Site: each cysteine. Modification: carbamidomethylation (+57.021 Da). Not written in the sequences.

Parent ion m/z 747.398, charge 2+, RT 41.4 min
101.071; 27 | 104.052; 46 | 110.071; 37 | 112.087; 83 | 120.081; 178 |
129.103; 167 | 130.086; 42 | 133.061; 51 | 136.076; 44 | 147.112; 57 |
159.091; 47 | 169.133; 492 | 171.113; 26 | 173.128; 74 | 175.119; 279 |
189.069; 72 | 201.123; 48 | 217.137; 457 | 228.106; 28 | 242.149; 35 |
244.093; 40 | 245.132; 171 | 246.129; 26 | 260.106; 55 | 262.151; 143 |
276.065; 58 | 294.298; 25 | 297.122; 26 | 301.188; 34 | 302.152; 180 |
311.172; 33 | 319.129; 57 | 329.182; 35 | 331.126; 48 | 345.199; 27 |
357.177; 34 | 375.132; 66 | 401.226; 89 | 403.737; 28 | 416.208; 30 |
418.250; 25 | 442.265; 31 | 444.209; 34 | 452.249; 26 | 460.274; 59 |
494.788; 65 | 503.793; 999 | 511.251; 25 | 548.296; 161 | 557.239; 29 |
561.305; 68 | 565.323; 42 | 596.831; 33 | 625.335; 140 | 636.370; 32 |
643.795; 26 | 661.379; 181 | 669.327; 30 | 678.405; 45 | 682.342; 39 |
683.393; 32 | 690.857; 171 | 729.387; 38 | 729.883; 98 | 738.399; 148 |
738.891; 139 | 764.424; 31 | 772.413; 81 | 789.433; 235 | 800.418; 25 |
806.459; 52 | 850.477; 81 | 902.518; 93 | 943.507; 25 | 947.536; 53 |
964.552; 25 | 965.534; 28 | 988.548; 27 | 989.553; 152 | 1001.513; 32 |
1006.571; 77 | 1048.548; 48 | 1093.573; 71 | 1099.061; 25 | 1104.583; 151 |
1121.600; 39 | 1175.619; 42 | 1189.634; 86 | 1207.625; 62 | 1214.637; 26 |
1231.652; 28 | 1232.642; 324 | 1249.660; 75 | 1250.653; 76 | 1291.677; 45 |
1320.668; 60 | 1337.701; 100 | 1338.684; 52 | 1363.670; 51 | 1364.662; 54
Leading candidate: LMGADSLQLFRSR
Posterior probability: 0.99
Not ruled out: none
Modified residues: none; Share of listed intensity explained: 70%; Bonds covered: 12 of 12; Observed mass: 1492.781 Da
Assigned peaks: y1+ 175.119 | y2+ 262.151 | y3+ 418.250 | y4+ 565.323 | y5+ 678.405 | y6+ 806.459 | y6++ 403.737 | y7++ 460.274 | y8+ 1006.571 | y8++ 503.793 | y9+ 1121.600 | y9++ 561.305 | y10++ 596.831 | y11+ 1249.660 | y11++ 625.335 | y12++ 690.857 | b2+ 245.132 | b3+ 302.152 | b11+ 1232.642 | y3-NH3+ 401.226 | y4-NH3+ 548.296 | y5-NH3+ 661.379 | y6-NH3+ 789.433 | y7-NH3+ 902.518 | y8-NH3+ 989.553 | y8-H2O++ 494.788 | y9-NH3+ 1104.583 | y10-NH3+ 1175.619 | y11-H2O+ 1231.652 | y12-NH3+ 1363.670 | y12-NH3++ 682.342 | b6-H2O+ 557.239 | b11-H2O+ 1214.637 | a2+ 217.137 | p-H2O++ 738.399 | p-NH3++ 738.891 | internal SL-CO 173.128 | internal MG 189.069 | internal SL 201.123 | internal LQ 242.149 | internal GAD 244.093 | internal MGA 260.106 | internal SLQ-H2O 311.172 | internal SLQ 329.182 | internal GADS 331.126 | internal MGAD 375.132 | internal SLQL 442.265 | internal DSLQ 444.209 | imm. Q 101.071 | imm. M 104.052 | imm. R-NH3 112.087 | imm. F 120.081 | y11+ isotope 1250.653 | y12-NH3+ isotope 1364.662

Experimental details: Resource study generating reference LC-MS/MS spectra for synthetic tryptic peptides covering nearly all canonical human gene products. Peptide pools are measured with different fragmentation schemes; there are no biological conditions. The sample: run type: standard. The data were collected using HCD fragmentation. No biological sample was used; the peptides were synthesised.